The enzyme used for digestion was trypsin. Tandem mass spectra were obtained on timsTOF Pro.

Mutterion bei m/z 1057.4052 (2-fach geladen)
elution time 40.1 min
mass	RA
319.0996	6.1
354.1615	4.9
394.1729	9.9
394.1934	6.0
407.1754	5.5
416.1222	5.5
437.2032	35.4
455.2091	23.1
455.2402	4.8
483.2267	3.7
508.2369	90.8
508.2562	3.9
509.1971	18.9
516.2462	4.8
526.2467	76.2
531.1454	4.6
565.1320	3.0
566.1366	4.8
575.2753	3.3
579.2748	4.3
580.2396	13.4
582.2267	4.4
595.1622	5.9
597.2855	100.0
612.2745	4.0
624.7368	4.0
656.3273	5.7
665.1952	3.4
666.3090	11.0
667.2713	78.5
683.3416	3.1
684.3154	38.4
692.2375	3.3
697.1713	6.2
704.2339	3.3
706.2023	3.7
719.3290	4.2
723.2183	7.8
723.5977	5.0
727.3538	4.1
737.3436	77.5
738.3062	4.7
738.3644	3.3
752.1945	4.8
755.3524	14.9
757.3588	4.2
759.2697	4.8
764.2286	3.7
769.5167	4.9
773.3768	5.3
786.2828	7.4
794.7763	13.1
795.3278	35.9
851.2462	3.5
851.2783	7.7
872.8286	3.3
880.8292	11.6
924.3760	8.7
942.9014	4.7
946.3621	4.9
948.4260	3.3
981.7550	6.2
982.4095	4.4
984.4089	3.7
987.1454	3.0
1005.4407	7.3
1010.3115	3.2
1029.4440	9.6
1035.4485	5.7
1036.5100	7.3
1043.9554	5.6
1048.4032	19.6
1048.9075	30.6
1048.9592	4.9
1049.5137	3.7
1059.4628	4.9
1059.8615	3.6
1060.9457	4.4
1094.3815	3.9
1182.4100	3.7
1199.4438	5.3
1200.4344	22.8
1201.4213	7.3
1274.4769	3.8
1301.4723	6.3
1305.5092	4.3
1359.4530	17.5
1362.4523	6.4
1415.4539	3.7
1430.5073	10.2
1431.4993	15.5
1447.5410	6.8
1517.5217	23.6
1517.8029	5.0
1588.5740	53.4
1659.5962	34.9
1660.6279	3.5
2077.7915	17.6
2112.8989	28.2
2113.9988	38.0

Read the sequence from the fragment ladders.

The precursor at m/z 1057.4052 with charge 2+ has a neutral mass of 2112.796 Da.

y-ion ladder, read starting at the C-terminus, from H2O plus a proton (19.018):
y? 394.1729: +375.1551 = residues left unassigned
y? 509.1971: +115.0242 = D
y? 580.2396: +71.0425 = A
y? 667.2713: +87.0317 = S
y? 738.3062: +71.0349 = A
y? 795.3278: +57.0216 = G
y? 924.3760: +129.0482 = E
y? 1199.4438: +275.0678 = perhaps C(+57.02) + D (order unknown)
y? 1430.5073: +231.0635 = perhaps A + C(+57.02) (order unknown)
y? 1517.5217: +87.0144 = S
y? 1588.5740: +71.0523 = A
y? 1659.5962: +71.0222 = A
Final y -> MH+: 454.21 = residues left unassigned

In the b series, reading runs from the N-terminus and begins at a proton (1.007):
b? 354.1615: +353.1542 = residues left unassigned
b? 455.2091: +101.0476 = T
b? 526.2467: +71.0376 = A
b? 597.2855: +71.0388 = A
b? 684.3154: +87.0299 = S
b? 755.3524: +71.0370 = A
b? 1447.5410: +692.1886 = residues left unassigned

Joining the ladders at b 755.3524 and y 1199.4438: 160.01 = C(+57.02)

What the steps support is <353.1542>TAASAC(+57.02)<275.0678>EGASAD<375.1551>; they leave the rest open.

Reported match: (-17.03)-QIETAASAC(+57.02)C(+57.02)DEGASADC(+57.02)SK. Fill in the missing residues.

353.1542 = (-17.03)-QIE (calculated 353.159)
275.0678 = C(+57.02)D (calculated 275.058)
375.1551 = C(+57.02)SK (calculated 375.158)
Peptide mass: 2112.803 Da (calculated).

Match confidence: 99%
Peak annotations: [(354.1615, "b3"), (394.1729, "y3"), (437.2032, "b4-H2O"), (455.2091, "b4"), (508.2369, "b5-H2O"), (509.1971, "y4"), (526.2467, "b5"), (565.1320, "int. C(+57.02)C(+57.02)DE"), (579.2748, "b6-H2O"), (580.2396, "y5"), (597.2855, "b6"), (666.3090, "b7-H2O"), (667.2713, "y6"), (684.3154, "b7"), (737.3436, "b8-H2O"), (738.3062, "y7"), (755.3524, "b8"), (759.2697, "y14++"), (786.2828, "y15-NH3++"), (794.7763, "y15++"), (795.3278, "y8"), (880.8292, "y17++"), (924.3760, "y9"), (1048.4032, "precursor-H2O++"), (1048.9075, "precursor-NH3++"), (1182.4100, "y11-NH3"), (1199.4438, "y11"), (1301.4723, "b12-H2O"), (1359.4530, "y12"), (1430.5073, "y13"), (1431.4993, "y13 isotope"), (1447.5410, "b14"), (1517.5217, "y14"), (1588.5740, "y15"), (1659.5962, "y16")]